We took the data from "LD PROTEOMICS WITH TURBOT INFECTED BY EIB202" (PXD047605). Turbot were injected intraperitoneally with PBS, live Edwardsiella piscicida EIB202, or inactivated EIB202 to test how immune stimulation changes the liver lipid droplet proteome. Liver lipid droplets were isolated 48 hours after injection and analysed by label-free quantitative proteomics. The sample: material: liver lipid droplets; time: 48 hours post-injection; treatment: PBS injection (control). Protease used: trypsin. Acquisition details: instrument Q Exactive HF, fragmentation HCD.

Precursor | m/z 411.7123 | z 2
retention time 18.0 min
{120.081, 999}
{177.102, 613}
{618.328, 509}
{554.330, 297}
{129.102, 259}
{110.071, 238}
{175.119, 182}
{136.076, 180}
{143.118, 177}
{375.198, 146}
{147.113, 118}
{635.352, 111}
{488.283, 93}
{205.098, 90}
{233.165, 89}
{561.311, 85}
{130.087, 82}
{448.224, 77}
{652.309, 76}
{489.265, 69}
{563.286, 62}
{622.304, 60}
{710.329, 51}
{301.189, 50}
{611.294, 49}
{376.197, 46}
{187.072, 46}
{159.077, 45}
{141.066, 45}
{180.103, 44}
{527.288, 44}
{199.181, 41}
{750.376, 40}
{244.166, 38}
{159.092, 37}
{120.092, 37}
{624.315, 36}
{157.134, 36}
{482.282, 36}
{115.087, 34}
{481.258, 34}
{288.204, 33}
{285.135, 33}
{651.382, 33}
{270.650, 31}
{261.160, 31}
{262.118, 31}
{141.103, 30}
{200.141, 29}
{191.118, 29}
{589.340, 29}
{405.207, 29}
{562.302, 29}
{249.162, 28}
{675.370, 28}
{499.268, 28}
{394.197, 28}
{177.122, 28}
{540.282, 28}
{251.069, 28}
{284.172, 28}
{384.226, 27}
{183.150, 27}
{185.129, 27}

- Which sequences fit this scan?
  GFGIM(ox)GPK
Match probability: 99%
Other possibilities: -

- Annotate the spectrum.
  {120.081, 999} imm(F)
{177.102, 613} a_2
{618.328, 509} y_6
{554.330, 297} y_6-CH4SO
{129.102, 259} y_1-H2O
{110.071, 238} unassigned
{175.119, 182} unassigned
{136.076, 180} unassigned
{143.118, 177} unassigned
{375.198, 146} b_4
{147.113, 118} y_1
{635.352, 111} unassigned
{488.283, 93} unassigned
{205.098, 90} b_2
{233.165, 89} unassigned
{561.311, 85} y_5
{130.087, 82} y_1-NH3
{448.224, 77} y_4
{652.309, 76} unassigned
{489.265, 69} unassigned
{563.286, 62} unassigned
{622.304, 60} unassigned
{710.329, 51} unassigned
{301.189, 50} y_3
{611.294, 49} unassigned
{376.197, 46} unassigned
{187.072, 46} unassigned
{159.077, 45} unassigned
{141.066, 45} unassigned
{180.103, 44} unassigned
{527.288, 44} unassigned
{199.181, 41} unassigned
{750.376, 40} unassigned
{244.166, 38} y_2
{159.092, 37} unassigned
{120.092, 37} unassigned
{624.315, 36} unassigned
{157.134, 36} unassigned
{482.282, 36} unassigned
{115.087, 34} unassigned
{481.258, 34} unassigned
{288.204, 33} unassigned
{285.135, 33} unassigned
{651.382, 33} unassigned
{270.650, 31} unassigned
{261.160, 31} unassigned
{262.118, 31} b_3
{141.103, 30} unassigned
{200.141, 29} unassigned
{191.118, 29} unassigned
{589.340, 29} unassigned
{405.207, 29} unassigned
{562.302, 29} unassigned
{249.162, 28} unassigned
{675.370, 28} unassigned
{499.268, 28} unassigned
{394.197, 28} unassigned
{177.122, 28} unassigned
{540.282, 28} unassigned
{251.069, 28} unassigned
{284.172, 28} unassigned
{384.226, 27} y_4-CH4SO
{183.150, 27} unassigned
{185.129, 27} unassigned